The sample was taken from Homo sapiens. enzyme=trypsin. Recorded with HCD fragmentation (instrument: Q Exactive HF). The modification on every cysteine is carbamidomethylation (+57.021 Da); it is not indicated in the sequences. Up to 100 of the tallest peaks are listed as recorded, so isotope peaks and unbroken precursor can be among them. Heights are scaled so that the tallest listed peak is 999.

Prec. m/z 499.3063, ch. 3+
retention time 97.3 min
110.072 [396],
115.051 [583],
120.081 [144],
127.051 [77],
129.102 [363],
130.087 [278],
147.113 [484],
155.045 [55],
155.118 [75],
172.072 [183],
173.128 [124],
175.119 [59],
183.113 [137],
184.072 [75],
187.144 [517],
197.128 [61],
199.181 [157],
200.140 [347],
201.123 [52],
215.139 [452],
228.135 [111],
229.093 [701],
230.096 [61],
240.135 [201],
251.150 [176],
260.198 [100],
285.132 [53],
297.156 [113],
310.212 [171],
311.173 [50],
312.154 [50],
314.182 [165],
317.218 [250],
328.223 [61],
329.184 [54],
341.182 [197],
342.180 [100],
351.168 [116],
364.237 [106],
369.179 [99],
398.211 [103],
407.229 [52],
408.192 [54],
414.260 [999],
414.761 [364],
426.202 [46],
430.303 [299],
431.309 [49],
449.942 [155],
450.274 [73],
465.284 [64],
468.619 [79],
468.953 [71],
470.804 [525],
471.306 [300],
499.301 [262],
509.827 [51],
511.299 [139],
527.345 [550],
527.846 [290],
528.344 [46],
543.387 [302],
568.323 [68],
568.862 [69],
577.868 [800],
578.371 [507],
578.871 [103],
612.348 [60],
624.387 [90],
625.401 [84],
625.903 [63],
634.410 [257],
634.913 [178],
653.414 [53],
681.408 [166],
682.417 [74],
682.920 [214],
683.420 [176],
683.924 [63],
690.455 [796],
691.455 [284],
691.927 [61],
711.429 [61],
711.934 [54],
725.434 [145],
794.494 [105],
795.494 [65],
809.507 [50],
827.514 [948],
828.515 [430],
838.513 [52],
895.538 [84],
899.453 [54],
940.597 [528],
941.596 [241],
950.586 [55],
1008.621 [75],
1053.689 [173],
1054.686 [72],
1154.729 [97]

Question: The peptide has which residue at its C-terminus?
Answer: The residue is lysine (K).

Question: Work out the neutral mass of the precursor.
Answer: Neutral mass = 3 × (m/z − 1.00728) = 1494.897 Da.

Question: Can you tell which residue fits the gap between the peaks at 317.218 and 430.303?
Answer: Gap: 113.085 | Match: leucine or isoleucine (L/I) | Residue mass: 113.084

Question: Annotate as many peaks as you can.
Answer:
147.11	y1 +K
260.20	y2 +L
317.22	y3 +G
430.30	y4 +L
543.39	y5 +L
690.46	y6 +F
827.51	y7 +H
414.26	y7 2+
940.60	y8 +L
470.80	y8 2+
1053.69	y9 +L
527.35	y9 2+
1154.73	y10 +T
577.87	y10 2+
634.41	y11 2+ +L
115.05	b2 +GG
229.09	b3 +N
342.18	b4 +L
129.10	y1-H2O
130.09	y1-NH3
568.86	y10-H2O 2+
625.40	y11-H2O 2+
682.92	y12-NH3 2+
711.43	y13-NH3 2+
426.20	b5-NH3
314.18	a4
172.07	int GN
187.14	int LT-CO
197.13	int LT-H2O
200.14	int NL-CO
215.14	int LT
228.14	int NL
251.15	int LH
285.13	int HF
310.21	int LTL-H2O
311.17	int NLT-H2O
328.22	int LTL
329.18	int NLT
364.24	int LLH
465.28	int TLLH
511.30	int LLHF
110.07	imm H
120.08	imm F
230.10	b3 isotope
414.76	y7 2+ isotope
431.31	y4 isotope
471.31	y8 2+ isotope
527.85	y9 2+ isotope
528.34	y9 2+ 2nd isotope
578.37	y10 2+ isotope
578.87	y10 2+ 2nd isotope
625.90	y11-H2O 2+ isotope
634.91	y11 2+ isotope
683.42	y12-NH3 2+ isotope
683.92	y12-NH3 2+ 2nd isotope
691.46	y6 isotope
711.93	y13-NH3 2+ isotope
828.52	y7 isotope
941.60	y8 isotope
1054.69	y9 isotope

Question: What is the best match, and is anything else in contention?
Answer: GGNLTLLHFLLGLK
Est. probability: 99%